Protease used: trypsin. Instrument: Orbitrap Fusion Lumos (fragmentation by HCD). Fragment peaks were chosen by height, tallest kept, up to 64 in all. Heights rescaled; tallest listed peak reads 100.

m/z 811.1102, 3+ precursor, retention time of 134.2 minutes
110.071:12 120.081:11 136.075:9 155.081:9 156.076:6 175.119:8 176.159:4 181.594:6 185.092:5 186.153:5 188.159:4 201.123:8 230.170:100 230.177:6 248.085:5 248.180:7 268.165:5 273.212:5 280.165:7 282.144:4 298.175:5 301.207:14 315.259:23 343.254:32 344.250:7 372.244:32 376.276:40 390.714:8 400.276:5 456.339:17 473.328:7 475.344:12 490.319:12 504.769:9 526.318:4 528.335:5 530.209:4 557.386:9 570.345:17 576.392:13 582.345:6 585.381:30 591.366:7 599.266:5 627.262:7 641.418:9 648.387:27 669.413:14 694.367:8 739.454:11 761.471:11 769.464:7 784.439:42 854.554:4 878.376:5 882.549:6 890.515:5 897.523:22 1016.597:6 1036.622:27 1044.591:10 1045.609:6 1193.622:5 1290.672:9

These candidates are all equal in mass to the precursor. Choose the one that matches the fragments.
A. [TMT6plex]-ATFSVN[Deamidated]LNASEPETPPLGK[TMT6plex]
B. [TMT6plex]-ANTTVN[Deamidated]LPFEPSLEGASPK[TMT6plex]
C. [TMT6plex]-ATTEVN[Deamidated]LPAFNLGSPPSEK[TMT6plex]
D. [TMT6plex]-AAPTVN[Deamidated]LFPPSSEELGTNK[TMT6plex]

Select D ([TMT6plex]-AAPTVN[Deamidated]LFPPSSEELGTNK[TMT6plex]). Number of matched b and y ions: 2 for A, 3 for B, 2 for C and 16 for D.

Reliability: 0.99
Fragment ions: immonium F (120.08); whole tag (230.17); a1+ (273.21); internal PTV-H2O (280.17); internal PPS (282.14); internal PTV (298.18); b1+ (301.21); a2+ (344.25); b2+ (372.24); y1+ (376.28); y2+ (490.32); internal PSSEE (530.21); b4+ (570.35); y3+ (591.37); internal PPSSEE (627.26); a5+ (641.42); y4+ (648.39); b5+ (669.41); y11++ (694.37); y5+ (761.47); b6+ (784.44); y6+ (890.52); b7+ (897.52); a8+ (1016.60); b8+ (1044.59); y9+ (1193.62); y10+ (1290.67)